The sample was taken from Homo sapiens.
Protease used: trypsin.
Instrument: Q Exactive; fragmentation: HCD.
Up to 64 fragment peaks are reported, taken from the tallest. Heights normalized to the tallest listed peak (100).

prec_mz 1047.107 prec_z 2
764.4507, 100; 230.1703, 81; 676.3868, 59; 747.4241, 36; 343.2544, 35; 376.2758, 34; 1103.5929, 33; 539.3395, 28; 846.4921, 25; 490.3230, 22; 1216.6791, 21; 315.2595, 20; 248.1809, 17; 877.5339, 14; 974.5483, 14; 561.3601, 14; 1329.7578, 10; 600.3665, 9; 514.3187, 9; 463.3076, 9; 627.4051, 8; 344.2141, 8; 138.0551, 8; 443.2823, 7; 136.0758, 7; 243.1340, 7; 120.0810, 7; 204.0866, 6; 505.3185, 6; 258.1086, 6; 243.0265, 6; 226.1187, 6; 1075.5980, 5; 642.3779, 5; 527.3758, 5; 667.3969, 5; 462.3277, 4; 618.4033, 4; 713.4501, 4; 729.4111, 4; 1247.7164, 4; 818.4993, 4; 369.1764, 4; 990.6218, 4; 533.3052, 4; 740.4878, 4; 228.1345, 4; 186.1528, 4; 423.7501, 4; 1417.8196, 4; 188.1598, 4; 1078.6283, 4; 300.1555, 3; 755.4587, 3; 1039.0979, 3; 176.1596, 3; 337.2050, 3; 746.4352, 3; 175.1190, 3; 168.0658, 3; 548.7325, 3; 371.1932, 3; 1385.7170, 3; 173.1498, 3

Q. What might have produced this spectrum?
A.
#1 [TMT6plex]-LFADAVQELLPQYK[TMT6plex] | firm

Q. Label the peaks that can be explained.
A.
376.2758,y(1) +K[TMT6plex]
539.3395,y(2) +Y
667.3969,y(3) +Q
764.4507,y(4) +P
877.5339,y(5) +L
990.6218,y(6) +L
1247.7164,y(8) +QE
1417.8196,y(10) +AV
343.2544,b(1) +[TMT6plex]-L
490.3230,b(2) +F
561.3601,b(3) +A
676.3868,b(4) +D
747.4241,b(5) +A
846.4921,b(6) +V
974.5483,b(7) +Q
1103.5929,b(8) +E
1216.6791,b(9) +L
1329.7578,b(10) +L
746.4352,y(4)-H2O
729.4111,b(5)-H2O
315.2595,a(1)
462.3277,a(2)
818.4993,a(6)
1075.5980,a(8)
226.1187,internal-PQ
228.1345,internal-VQ
243.1340,internal-EL
258.1086,internal-QE
371.1932,internal-QEL
120.0810,imm(F)
136.0758,imm(Y)
230.1703,whole tag